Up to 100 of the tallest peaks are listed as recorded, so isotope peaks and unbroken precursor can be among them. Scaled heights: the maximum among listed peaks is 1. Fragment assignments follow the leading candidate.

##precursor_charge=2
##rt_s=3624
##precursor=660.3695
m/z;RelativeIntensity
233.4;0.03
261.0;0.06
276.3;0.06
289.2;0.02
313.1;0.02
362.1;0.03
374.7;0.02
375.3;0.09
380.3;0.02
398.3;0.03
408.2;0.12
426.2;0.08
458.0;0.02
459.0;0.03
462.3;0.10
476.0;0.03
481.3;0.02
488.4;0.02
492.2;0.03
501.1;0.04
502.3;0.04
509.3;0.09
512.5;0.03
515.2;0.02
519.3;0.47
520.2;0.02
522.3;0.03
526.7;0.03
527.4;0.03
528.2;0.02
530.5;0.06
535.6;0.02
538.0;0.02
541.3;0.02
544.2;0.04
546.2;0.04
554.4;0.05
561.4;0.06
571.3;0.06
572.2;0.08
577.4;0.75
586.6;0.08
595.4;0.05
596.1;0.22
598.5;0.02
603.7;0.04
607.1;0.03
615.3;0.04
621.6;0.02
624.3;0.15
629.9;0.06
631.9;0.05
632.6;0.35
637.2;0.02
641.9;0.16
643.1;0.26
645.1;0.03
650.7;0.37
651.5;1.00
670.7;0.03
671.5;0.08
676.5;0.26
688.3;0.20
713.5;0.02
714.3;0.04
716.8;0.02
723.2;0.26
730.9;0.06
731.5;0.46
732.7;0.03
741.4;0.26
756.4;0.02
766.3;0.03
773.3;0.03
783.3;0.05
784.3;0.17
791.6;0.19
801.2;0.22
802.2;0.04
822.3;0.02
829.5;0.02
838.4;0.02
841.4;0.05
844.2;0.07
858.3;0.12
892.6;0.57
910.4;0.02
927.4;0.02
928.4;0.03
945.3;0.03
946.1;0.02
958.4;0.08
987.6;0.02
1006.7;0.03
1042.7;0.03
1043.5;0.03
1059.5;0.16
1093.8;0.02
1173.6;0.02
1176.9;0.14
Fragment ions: [(375.3, "y3 +NNK"), (462.3, "y4 +S"), (519.3, "y5 +G"), (632.6, "y6 +L"), (731.5, "y7 +V"), (958.4, "y9 +NI"), (362.1, "b3 +LFT"), (688.3, "b6 +NIV"), (801.2, "b7 +L"), (858.3, "b8 +G"), (1173.6, "b11 +SNN"), (615.3, "y6-NH3"), (571.3, "b5-H2O"), (572.2, "b5-NH3"), (784.3, "b7-NH3"), (841.4, "b8-NH3"), (561.4, "a5"), (1059.5, "y10 or b10"), (651.5, "precursor-H2O++"), (520.2, "y5 isotope"), (732.7, "y7 isotope"), (802.2, "b7 isotope")]
Suggested sequence: LFTNIVLGSNNK
Probability correct: 99%
Modifications: none | Error: -0.0 ppm | Matched intensity: 39% | Bond coverage: 7 of 11 | From protein: Uncharacterized protein (AVEN_51538_1, A0A8X6TCS2) | Organism: Nephila pilipes

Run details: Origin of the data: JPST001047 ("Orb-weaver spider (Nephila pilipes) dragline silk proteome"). Taxon: Nephila pilipes. Sample conditions: material: dragline silk. The peptides come from proteins digested with trypsin. MS/MS acquired on LTQ Orbitrap. Expect fragment mass errors of up to 0.5 m/z.